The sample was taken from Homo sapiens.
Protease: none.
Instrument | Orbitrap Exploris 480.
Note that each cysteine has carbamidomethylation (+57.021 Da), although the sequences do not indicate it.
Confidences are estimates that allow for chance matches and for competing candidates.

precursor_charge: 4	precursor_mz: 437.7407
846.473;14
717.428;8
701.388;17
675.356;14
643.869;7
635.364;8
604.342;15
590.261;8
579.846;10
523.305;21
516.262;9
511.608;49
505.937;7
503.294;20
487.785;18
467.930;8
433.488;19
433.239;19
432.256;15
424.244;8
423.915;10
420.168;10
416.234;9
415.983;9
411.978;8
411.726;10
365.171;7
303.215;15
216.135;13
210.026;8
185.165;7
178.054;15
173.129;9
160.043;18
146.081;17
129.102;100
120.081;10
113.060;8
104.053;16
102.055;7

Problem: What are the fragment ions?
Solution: imm E 102.055, imm M 104.053, b2 216.135, y2 303.215, y14^4+ 415.983, y14^4+ isotope 416.234, y3 432.256, p-H2O^4+ 433.239, p-NH3^4+ 433.488, y12^3+ 467.930, y8^2+ 487.785, y4 503.294, y13^3+ 511.608, b9^2+ 516.262, y9^2+ 523.305, y10^2+ 579.846, b5 590.261, y5 604.342, y11-NH3^2+ 635.364, y11^2+ 643.869, y12^2+ 701.388, y6 717.428, y7 846.473

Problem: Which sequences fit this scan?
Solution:
- SKMDQLAKELTAEKR [99%]